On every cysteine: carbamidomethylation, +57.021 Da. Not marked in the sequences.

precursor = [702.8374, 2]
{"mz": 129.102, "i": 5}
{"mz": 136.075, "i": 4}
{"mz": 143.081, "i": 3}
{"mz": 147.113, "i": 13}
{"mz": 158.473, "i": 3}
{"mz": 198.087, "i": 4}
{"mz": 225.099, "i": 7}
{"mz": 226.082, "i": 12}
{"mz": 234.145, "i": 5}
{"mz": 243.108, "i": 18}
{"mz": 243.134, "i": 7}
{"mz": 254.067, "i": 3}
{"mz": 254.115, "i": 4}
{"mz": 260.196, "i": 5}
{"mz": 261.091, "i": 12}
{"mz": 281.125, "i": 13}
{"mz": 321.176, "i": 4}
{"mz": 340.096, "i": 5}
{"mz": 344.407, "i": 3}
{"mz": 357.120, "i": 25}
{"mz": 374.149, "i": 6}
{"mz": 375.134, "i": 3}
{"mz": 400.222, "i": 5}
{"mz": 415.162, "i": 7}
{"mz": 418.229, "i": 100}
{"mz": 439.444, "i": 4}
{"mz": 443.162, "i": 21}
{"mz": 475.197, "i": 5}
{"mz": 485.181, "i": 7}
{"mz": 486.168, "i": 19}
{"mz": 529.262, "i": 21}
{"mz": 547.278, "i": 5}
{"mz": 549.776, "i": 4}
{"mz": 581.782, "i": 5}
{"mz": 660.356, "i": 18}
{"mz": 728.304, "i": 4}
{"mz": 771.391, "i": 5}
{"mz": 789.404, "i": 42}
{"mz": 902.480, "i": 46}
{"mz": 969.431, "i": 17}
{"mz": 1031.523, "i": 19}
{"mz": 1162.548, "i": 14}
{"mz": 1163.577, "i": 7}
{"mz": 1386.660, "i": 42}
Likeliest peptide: QNMEIELEPSSK
Estimated confidence: 0.99
Runners-up: none found
Mods: none
Formula: C58H97N15O23S
Calculated monoisotopic mass: 1403.6602 Da
Error: +0.0 ppm
Share of listed intensity explained: 73%
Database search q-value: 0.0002
Order not shown by the fragments: Q1-N2, L7-E8
Labelled peaks:
129.102,y1-H2O+
147.113,y1+
225.099,b2-H2O+
226.082,b2-NH3+
234.145,y2+
243.108,b2+
243.134,internal-EI
261.091,internal-ME
321.176,y3+
357.120,b3-NH3+
374.149,b3+
375.134,internal-NME
400.222,y4-H2O+
418.229,y4+
485.181,b4-H2O+
486.168,b4-NH3+
529.262,y5-H2O+
581.782,y10++
660.356,y6+
771.391,y7-H2O+
789.404,y7+
902.480,y8+
969.431,b8-H2O+
1031.523,y9+

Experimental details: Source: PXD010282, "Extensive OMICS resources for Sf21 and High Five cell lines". Organisms in this study: Spodoptera frugiperda and Trichoplusia ni. Proteolysis was carried out with trypsin. These are deconvoluted peaks, so an ion of higher charge, the precursor included, can appear at its 1+ m/z.